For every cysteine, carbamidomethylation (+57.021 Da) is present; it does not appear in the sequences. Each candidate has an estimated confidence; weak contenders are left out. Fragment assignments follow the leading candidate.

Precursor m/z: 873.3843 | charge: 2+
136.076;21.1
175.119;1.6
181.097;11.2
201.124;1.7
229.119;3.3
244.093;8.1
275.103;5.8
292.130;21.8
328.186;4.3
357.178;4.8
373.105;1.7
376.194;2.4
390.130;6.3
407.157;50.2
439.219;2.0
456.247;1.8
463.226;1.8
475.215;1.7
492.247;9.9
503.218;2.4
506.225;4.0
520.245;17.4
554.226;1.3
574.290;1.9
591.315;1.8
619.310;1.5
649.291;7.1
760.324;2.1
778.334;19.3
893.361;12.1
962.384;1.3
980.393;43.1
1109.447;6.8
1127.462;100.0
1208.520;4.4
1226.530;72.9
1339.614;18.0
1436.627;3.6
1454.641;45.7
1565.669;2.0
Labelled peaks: 175.119 y1+; 376.194 y4+; 463.226 y5+; 649.291 y7+; 778.334 y8+; 893.361 y9+; 980.393 y10+; 1127.462 y11+; 1339.614 y13+; 1454.641 y14+; 292.130 b2+; 407.157 b3+; 520.245 b4+; 619.310 b5+; 1226.530 b10+; 760.324 y8-H2O+; 962.384 y10-H2O+; 1109.447 y11-H2O+; 1436.627 y14-H2O+; 1565.669 y15-NH3+; 275.103 b2-NH3+; 390.130 b3-NH3+; 503.218 b4-NH3+; 1208.520 b10-H2O+; 492.247 a4+; 591.315 a5+; 201.124 int DI-CO; 229.119 int DI; 244.093 int QD; 328.186 int DIV; 357.178 int QDI; 456.247 int QDIV; 136.076 Imm-Y
First choice: YQDIVFSDEEGSGSGR
Match probability: 0.99
Modifications: none | Formula: C73H108N20O30 | Calculated monoisotopic mass: 1744.7540 Da | Share of listed intensity explained: 96% | Backbone bonds with an ion: 12 of 15 | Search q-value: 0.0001

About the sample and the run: The study's record names Spodoptera frugiperda and Trichoplusia ni. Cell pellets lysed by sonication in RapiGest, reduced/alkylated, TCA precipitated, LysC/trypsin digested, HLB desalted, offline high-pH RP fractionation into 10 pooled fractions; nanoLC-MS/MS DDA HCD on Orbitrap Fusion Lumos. Recorded for this sample: strain: High Five; material: cells; extract: tryptic peptides, high pH reversed-phase prefractionated; method: MaxQuant Andromeda peak list, HCD FTMS. Digestion: trypsin. These are deconvoluted peaks, so an ion of higher charge, the precursor included, can appear at its 1+ m/z.